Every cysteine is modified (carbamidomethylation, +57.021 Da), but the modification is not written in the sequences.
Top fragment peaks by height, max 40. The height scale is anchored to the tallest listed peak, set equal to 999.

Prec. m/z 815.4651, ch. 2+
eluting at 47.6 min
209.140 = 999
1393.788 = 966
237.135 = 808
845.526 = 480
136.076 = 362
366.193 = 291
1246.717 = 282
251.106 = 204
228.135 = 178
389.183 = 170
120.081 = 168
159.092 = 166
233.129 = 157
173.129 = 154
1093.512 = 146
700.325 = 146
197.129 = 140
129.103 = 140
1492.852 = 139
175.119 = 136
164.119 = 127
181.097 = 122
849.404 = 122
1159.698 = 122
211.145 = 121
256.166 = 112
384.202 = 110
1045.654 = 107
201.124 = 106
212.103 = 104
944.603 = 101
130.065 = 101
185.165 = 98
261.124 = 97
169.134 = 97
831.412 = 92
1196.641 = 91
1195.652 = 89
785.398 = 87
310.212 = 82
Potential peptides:
1) HVFSNTVPAYLLIR, probability 99%
Molecular formula: C77H120N20O19 | Calculated mass: 1628.9039 Da | Matched intensity: 68% | Cleavages seen: 8 of 13 | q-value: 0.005 | Observed mass: 1628.916 Da | Stretches of unproven order: P8-I13
Fragment matches: imm F = 120.081, imm Y = 136.076, internal-VP-28 = 169.134, internal-TV-28 = 173.129, y1 = 175.119, internal-VP = 197.129, internal-TV = 201.124, a2 = 209.140, b2 = 237.135, b3-18 = 366.193, b3 = 384.202, b7 = 785.398, y7 = 845.526, y8 = 944.603, y9 = 1045.654, y10 = 1159.698, y11 = 1246.717, y12 = 1393.788, y13 = 1492.852

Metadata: Digestion: trypsin. MS instrument: Q Exactive.